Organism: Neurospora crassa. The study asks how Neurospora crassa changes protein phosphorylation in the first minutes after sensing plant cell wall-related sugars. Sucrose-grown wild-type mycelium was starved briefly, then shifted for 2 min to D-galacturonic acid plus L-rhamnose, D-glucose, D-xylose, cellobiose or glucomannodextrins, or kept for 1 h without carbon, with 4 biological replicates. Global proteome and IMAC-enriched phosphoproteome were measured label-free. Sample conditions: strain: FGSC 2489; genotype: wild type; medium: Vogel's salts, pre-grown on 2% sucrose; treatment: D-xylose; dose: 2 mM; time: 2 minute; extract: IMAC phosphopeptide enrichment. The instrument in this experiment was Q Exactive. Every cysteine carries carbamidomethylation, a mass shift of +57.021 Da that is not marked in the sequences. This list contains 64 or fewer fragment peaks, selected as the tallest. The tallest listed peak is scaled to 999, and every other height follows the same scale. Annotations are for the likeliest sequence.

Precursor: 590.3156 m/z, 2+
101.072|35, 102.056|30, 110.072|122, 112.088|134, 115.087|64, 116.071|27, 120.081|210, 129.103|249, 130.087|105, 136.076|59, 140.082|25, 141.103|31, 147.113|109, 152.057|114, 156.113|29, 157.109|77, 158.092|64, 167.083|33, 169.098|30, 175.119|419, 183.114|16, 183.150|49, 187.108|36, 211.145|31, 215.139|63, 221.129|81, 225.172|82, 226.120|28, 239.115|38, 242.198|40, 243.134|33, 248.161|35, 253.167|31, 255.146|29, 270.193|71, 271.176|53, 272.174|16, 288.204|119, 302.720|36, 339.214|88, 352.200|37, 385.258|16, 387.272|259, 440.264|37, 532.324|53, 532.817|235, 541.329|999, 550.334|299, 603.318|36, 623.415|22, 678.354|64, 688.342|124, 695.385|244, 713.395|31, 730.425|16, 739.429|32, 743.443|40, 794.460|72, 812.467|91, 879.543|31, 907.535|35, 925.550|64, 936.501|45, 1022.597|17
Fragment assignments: 175.119 [y1+ +R], 288.204 [y2+ +I], 387.272 [y3+ +V], 743.443 [y6+ +LQD], 270.193 [b2+ +RI], 157.109 [y1-H2O+], 158.092 [y1-NH3+], 271.176 [y2-NH3+], 812.467 [y7-H3PO4+], 925.550 [y8-H3PO4+], 253.167 [b2-NH3+], 339.214 [b3-H3PO4+], 695.385 [b6-H3PO4+], 794.460 [b7-H3PO4+], 907.535 [b8-H3PO4+], 242.198 [a2+], 541.329 [precursor-H3PO4++], 101.072 [Q immonium], 112.088 [R-NH3 immonium], 272.174 [y2-NH3+ isotope]
Interpretation: RIS(ph)LQDVIR, very strong
Mods: phosphorylation on S3
Calculated monoisotopic mass: 1178.6173 Da
Error: -0.5 ppm
Share of listed intensity explained: 51%
Bonds covered: 5 of 8
Measured neutral mass: 1178.617 Da
Order taken from the database: R1-I2, L4-D6